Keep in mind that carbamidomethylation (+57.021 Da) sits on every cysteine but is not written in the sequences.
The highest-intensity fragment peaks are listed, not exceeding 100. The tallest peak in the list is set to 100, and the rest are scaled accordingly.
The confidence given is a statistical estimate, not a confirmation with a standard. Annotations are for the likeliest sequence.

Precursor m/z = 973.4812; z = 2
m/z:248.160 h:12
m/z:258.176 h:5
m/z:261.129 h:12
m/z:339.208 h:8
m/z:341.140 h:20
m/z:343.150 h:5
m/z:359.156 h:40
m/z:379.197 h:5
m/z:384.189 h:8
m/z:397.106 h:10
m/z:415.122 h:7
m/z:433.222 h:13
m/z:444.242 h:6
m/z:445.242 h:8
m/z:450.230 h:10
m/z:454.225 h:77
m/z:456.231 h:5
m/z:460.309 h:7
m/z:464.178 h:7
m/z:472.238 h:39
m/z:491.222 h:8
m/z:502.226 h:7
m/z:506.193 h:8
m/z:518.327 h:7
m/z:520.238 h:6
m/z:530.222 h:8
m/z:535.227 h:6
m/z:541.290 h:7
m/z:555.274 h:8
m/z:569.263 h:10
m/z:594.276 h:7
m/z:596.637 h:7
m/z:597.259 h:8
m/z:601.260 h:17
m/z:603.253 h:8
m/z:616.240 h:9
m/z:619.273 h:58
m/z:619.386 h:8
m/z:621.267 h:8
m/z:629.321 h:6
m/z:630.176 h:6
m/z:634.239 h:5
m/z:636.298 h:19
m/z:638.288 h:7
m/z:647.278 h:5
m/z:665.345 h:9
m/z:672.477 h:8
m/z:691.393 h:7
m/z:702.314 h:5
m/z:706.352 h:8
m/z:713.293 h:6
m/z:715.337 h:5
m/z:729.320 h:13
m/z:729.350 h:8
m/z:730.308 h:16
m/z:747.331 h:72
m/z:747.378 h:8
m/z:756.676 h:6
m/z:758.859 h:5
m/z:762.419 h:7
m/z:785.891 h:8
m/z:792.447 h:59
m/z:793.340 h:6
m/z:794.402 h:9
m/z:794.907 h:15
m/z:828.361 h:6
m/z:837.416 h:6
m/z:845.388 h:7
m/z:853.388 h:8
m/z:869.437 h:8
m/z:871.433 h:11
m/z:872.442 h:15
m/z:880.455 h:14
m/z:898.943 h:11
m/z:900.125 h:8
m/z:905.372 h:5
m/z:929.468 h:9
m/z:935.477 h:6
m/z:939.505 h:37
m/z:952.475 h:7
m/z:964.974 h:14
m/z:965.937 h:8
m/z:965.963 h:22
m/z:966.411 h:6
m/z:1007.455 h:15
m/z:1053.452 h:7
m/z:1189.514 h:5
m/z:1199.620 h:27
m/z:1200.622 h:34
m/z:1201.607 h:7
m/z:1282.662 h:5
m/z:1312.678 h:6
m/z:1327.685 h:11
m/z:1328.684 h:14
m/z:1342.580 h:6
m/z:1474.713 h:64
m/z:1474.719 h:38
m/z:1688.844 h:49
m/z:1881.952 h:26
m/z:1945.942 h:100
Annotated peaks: y2 (248.160), b4-H2O (341.140), b4 (359.156), a5 (444.242), b5-H2O (454.225), y4 (460.309), b5 (472.238), b6-CH4SO (555.274), b6-H2O (601.260), b6 (619.273), y7 (691.393), b7-H2O (729.320), y13-NH3++ (729.350), b7-NH3 (730.308), b7 (747.331), y14-NH3++ (785.891), y8 (792.447), y14++ (794.402), y14++ M+1 (794.907), y16-H2O++ (871.433), y16++ (880.455), y9 (939.505), parent-NH3++ (964.974), b9 (1007.455), y11 (1199.620), y11 M+1 (1200.622), y12 (1327.685), y12 M+1 (1328.684), b12 (1342.580), y13 (1474.719), y15 (1688.844), parent (1945.942)
Best hit: DAATIM[Oxidation]QPYFTSSGLVTK
How sure: very strong, 99%
Also possible: none close
PTMs: oxidation on M6 | Elemental formula: C86H136N20O29S | Bond coverage: 12 of 17 | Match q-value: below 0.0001 | Species: Bos taurus

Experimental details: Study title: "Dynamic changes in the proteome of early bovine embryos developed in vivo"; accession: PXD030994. Sample species: Bos taurus. The sample: strain: Holstein (donor dams); material: pooled embryos; setting: developed in vivo; time: 8-12 cell stage. The proteins underwent trypsin digestion. Analysis was carried out on timsTOF Pro.